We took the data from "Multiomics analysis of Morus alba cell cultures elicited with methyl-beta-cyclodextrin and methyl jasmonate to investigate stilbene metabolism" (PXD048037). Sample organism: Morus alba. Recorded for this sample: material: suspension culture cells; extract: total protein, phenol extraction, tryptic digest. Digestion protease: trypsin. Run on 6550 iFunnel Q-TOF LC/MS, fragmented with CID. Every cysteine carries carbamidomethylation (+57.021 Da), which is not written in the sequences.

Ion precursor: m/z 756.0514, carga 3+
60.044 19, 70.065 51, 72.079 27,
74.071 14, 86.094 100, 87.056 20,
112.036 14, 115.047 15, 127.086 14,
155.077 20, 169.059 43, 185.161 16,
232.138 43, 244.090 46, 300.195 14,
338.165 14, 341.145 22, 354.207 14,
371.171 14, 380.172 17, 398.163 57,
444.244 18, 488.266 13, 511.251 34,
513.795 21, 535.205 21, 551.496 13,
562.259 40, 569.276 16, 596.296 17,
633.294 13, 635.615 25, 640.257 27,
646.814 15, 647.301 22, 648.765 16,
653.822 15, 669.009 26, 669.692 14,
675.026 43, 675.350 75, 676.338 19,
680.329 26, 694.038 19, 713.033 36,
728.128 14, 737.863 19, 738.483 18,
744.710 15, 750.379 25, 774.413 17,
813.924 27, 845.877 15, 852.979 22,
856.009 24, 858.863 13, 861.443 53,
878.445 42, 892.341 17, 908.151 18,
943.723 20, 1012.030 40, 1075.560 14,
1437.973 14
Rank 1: (ac)-SGGPGLESLVDHTISVITNDGR
Probability: 0.99
Modifications: acetylation on the N-terminus
Molecular formula: C95H156N28O36
Bonds covered: 13 of 21
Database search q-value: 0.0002
Observed mass: 2265.132 Da
Peaks accounted for: y2 232.138, y5 562.259, y6 675.350, y7 774.413, y8 861.443, y10 1075.560, y15^2 813.924, y16^2 878.445, y19^2 1012.030, y21^3 713.033, b3 244.090, b4 341.145, b5 398.163, b6 511.251, b12^2 596.296, b13^2 646.814, b2-H2O 169.059, b15-H2O^2 737.863, precursor-NH3^3 750.379, immonium S 60.044, immonium P 70.065, immonium V 72.079, immonium L/I 86.094, immonium N 87.056